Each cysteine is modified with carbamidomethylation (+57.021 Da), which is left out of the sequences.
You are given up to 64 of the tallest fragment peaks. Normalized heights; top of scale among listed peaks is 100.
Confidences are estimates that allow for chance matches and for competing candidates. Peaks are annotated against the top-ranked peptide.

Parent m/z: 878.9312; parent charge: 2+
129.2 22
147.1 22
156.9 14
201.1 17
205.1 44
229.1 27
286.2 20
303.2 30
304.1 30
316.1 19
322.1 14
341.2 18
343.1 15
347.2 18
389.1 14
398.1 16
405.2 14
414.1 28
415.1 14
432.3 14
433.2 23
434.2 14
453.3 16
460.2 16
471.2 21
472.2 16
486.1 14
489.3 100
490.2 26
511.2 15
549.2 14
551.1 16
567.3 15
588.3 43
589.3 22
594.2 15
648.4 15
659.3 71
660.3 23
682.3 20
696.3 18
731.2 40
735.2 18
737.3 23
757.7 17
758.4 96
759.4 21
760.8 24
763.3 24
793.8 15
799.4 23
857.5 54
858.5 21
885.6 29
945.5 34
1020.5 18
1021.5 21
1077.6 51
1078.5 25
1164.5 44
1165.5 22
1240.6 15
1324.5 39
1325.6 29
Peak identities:
147.1 → y1+
205.1 → b2+
229.1 → y2-NH3+
286.2 → b3-H2O+ or y3-NH3+
303.2 → y3+
304.1 → b3+
405.2 → a4+
432.3 → y4+
433.2 → b4+
471.2 → y5-H2O+
489.3 → y5+
490.2 → y5+ 13C
588.3 → y6+
589.3 → y6+ 13C
659.3 → y7+
660.3 → y7+ 13C
737.3 → b7+
758.4 → y8+
759.4 → y8+ 13C
857.5 → y9+
858.5 → y9+ 13C
1020.5 → y10+
1077.6 → y11+
1078.5 → y11+ 13C
1164.5 → y12+
1165.5 → y12+ 13C
1240.6 → a12+
1324.5 → y13+
Top candidate: FGVECSGYVVAVGEGVK
Estimated confidence: 99%
Could also be: none
Modified residues: only the fixed ones
Molecular formula: C78H121N19O25S
Calculated monoisotopic mass: 1755.8502 Da
Protein: Beta-ketoacyl synthase (Tery_3819, Q10Y11)
Organism: Trichodesmium erythraeum
Measured neutral mass: 1755.848 Da

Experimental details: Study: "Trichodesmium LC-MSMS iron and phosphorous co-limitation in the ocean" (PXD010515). This sample is of Trichodesmium erythraeum IMS101 origin. For digestion, trypsin was used. Instrument = Orbitrap Fusion. MS2 resolution: low (0.5 m/z tolerance).